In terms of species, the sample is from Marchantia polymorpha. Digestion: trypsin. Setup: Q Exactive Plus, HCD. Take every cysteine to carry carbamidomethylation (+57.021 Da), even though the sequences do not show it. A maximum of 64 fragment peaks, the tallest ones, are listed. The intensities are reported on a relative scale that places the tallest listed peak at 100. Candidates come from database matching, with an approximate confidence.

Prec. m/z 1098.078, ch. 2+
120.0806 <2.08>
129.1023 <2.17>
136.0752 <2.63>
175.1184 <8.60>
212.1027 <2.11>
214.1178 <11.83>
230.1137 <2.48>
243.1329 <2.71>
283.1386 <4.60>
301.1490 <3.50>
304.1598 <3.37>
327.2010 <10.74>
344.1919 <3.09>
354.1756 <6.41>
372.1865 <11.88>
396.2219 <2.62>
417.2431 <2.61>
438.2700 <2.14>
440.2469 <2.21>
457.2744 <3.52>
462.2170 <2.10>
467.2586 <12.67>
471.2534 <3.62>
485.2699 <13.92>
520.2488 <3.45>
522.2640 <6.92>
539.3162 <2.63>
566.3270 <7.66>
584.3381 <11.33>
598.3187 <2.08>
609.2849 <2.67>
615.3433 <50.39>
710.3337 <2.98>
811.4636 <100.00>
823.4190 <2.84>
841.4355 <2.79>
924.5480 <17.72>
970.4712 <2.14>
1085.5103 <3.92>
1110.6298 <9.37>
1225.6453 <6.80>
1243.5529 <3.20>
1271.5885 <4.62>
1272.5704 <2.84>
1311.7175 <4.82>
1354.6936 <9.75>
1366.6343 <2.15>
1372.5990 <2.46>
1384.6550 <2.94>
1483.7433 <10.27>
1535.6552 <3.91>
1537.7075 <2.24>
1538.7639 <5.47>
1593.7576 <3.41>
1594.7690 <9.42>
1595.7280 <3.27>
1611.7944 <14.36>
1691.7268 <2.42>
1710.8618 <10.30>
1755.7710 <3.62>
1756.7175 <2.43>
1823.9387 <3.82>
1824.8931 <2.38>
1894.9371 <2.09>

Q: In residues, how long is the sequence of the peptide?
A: The peptide is 20 residues long.

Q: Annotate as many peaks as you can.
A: y1 +R 175.1184, y2 +E 304.1598, y3 +I 417.2431, y5 +PT 615.3433, y7 +PV 811.4636, y8 +I 924.5480, y9 +W 1110.6298, y10 +D 1225.6453, y11 +E 1354.6936, y12 +E 1483.7433, y13 +Q 1611.7944, y14 +V 1710.8618, y15 +L 1823.9387, b3 +GAT 230.1137, b4 +A 301.1490, b5 +A 372.1865, b6 +L 485.2699, b7 +V 584.3381, b9 +QE 841.4355, b10 +E 970.4712, b11 +D 1085.5103, b12 +W 1271.5885, y5-NH3 598.3187, y13-NH3 1594.7690, b3-H2O 212.1027, b4-H2O 283.1386, b5-H2O 354.1756, b6-H2O 467.2586, b7-H2O 566.3270, b9-H2O 823.4190, a5 344.1919, a6 457.2744, internal IE 243.1329

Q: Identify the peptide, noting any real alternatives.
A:
1. GATAALVQEEDWIPVPTIER [0.90]

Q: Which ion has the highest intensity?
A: It is y7 at m/z 811.4636: the last 7 residues (PVPTIER), charge 1+.